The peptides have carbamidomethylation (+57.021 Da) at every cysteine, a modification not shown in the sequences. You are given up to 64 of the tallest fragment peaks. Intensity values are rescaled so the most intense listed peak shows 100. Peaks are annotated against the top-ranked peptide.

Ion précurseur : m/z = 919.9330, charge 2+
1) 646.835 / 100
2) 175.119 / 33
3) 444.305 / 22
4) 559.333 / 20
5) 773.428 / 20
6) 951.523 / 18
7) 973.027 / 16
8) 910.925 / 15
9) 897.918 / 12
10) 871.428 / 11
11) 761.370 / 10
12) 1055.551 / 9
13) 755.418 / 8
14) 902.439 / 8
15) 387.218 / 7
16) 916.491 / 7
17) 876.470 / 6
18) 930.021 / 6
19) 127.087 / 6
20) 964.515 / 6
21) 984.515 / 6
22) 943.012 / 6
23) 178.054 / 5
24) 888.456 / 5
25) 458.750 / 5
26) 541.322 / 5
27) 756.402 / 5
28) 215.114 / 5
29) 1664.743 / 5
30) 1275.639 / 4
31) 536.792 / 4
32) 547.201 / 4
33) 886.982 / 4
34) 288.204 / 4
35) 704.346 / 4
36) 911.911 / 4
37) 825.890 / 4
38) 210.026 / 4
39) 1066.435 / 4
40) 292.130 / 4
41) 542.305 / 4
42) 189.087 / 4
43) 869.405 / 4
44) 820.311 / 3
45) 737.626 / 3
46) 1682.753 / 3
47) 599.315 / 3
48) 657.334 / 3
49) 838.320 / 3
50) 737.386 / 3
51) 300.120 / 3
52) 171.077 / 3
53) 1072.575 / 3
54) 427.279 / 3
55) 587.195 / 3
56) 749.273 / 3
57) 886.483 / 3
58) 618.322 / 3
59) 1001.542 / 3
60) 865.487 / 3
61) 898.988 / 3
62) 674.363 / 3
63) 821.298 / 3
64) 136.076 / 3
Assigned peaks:
| m/z | ion |
|---|---|
| 175.119 | y(1) |
| 444.305 | y(3) |
| 559.333 | y(4) |
| 674.363 | y(5) |
| 773.428 | y(6) |
| 888.456 | y(7) |
| 1001.542 | y(8) |
| 1072.575 | y(9) |
| 536.792 | y(9)^2 |
| 618.322 | y(10)^2 |
| 646.835 | y(11)^2 |
| 704.346 | y(12)^2 |
| 761.370 | y(13)^2 |
| 825.890 | y(14)^2 |
| 869.405 | y(15)^2 |
| 189.087 | b(2) |
| 547.201 | b(5) |
| 838.320 | b(8) |
| 1066.435 | b(10) |
| 1664.743 | b(15) |
| 427.279 | y(3)-17 |
| 541.322 | y(4)-18 |
| 542.305 | y(4)-17 |
| 657.334 | y(5)-17 |
| 755.418 | y(6)-18 |
| 756.402 | y(6)-17 |
| 871.428 | y(7)-17 |
| 984.515 | y(8)-17 |
| 1055.551 | y(9)-17 |
| 1275.639 | y(11)-17 |
| 171.077 | b(2)-18 |
| 300.120 | b(3)-18 |
| 587.195 | b(6)-17 |
| 749.273 | b(7)-18 |
| 820.311 | b(8)-18 |
| 821.298 | b(8)-17 |
| 910.925 | parent-18^2 |
| 292.130 | int(GYA) |
| 136.076 | immonium Y |
Peptide matches:
1) TSENDGYAIDVDDLRR (near certain, 99%)
PTMs: none
Theoretical neutral mass: 1837.8442 Da
Intensity explained: 70%
Backbone bonds with an ion: 14 of 15
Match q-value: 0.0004
Precursor neutral mass: 1837.851 Da

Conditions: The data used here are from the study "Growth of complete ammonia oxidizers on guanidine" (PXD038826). The specimen is from Candidatus Nitrospira inopinata. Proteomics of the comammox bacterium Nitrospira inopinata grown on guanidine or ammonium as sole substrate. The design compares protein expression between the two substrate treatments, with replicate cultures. The digestion used trypsin. Spectra from Q Exactive HF, fragmentation method HCD.